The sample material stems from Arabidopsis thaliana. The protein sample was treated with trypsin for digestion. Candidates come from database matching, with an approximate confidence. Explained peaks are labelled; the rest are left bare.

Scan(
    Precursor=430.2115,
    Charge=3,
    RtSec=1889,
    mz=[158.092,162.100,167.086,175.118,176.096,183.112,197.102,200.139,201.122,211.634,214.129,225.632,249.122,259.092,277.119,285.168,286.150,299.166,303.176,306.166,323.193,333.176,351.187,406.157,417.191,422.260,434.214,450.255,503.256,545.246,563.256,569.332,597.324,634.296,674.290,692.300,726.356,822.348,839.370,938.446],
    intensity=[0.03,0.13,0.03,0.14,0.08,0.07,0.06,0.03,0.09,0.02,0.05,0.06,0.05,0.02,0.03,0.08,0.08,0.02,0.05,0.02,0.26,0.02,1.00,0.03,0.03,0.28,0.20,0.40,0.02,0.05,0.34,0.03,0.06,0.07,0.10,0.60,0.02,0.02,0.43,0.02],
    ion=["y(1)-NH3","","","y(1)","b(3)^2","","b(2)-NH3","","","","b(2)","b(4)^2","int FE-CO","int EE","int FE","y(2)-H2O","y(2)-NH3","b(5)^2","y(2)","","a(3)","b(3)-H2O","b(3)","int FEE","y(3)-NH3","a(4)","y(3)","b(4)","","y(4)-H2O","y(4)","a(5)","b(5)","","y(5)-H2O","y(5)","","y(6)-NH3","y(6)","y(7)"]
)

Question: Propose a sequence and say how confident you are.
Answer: {"RGHVFEEMQR": "very high, 99%"}

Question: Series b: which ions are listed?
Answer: b2, b3, b4 and b5.

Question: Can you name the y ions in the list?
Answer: y1, y2, y3, y4, y5, y6 and y7.

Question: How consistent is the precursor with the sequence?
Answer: Against the calculated m/z of 430.2120, the error is -1.2 ppm.